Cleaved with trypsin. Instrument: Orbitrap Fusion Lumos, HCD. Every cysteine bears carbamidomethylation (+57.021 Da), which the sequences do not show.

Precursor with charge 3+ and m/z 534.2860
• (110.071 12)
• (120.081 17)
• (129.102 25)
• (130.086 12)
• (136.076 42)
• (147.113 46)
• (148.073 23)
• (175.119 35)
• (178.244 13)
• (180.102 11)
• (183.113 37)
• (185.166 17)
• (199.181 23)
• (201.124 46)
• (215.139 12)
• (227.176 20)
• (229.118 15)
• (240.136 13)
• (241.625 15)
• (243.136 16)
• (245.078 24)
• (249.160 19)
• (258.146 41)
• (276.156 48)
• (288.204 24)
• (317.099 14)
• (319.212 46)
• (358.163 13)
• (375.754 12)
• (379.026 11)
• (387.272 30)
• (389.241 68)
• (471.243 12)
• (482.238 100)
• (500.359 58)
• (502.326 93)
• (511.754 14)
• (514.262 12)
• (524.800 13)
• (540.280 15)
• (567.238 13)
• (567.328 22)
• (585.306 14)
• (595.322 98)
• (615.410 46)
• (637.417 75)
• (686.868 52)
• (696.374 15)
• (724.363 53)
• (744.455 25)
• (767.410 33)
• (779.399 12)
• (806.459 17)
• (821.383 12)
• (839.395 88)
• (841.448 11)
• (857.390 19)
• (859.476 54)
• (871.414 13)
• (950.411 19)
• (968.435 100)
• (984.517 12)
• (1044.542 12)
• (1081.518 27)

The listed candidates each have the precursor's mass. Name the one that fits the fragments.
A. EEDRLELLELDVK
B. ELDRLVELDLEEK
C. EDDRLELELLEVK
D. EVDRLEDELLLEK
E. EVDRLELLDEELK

Candidate D. Totals of matched b and y ions: 1 for A, 5 for B, 3 for C, 10 for D and 5 for E.

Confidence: 0.99
Annotation: 129.102 -> y1-18, 130.086 -> y1-17, 147.113 -> y1, 199.181 -> LL-28 internal, 201.124 -> a2, 215.139 -> LE-28 internal, 227.176 -> LL internal, 229.118 -> b2, 241.625 -> b4-18^2, 243.136 -> LE internal, 245.078 -> ED internal, 258.146 -> y2-18, 276.156 -> y2, 358.163 -> LED internal, 389.241 -> y3, 471.243 -> DELL internal, 482.238 -> b4-18, 502.326 -> y4, 514.262 -> DRLE internal, 595.322 -> b5-18, 615.410 -> y5, 686.868 -> y11^2, 724.363 -> b6-18, 744.455 -> y6, 839.395 -> b7-18, 857.390 -> b7, 859.476 -> y7, 968.435 -> b8-18, 1081.518 -> b9-18